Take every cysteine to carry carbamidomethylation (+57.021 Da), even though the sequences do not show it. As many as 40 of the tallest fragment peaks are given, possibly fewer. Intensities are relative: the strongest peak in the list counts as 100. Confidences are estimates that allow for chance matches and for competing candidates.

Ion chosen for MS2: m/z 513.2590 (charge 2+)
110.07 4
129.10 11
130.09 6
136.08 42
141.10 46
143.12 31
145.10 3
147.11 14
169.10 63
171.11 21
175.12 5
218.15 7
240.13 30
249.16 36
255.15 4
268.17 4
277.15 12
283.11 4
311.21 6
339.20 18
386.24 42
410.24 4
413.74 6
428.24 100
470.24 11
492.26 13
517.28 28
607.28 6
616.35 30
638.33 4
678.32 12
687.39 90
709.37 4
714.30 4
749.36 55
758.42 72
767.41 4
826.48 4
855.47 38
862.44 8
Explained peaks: y1+ 175.12, y4+ 492.26, y5+ 607.28, y6+ 678.32, y7+ 749.36, y8+ 862.44, b2+ 277.15, y2-NH3+ 255.15, a2+ 249.16, immonium Y 136.08
ID: YLAADYGPR [near certain, 99%]
Modifications: none
Monoisotopic mass: 1024.4978 Da
Explained intensity: 21%
Backbone bonds with an ion: 6 of 8
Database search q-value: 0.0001
Order not shown by the fragments: Y6-P8
Probably co-isolated: VAPAAVMPAAK, 2+, precursor 513.29. Ions: y1+ 147.11, b2+ 171.11, y2+ 218.15, b3+ 268.17, b4+ 339.20, y4+ 386.24, b5+ 410.24, y5+ 517.28, y6+ 616.35, y7+ 687.39, y8+ 758.42, y9+ 855.47

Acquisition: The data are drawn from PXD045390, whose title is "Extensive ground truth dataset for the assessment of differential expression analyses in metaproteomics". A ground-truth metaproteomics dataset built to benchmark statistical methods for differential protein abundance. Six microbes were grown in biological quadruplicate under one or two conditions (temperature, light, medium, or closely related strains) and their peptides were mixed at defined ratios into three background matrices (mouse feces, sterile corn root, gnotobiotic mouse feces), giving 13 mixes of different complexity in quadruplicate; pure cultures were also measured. enzyme=trypsin. The fragmentation method was HCD, and the measurements were made on Orbitrap Exploris 480.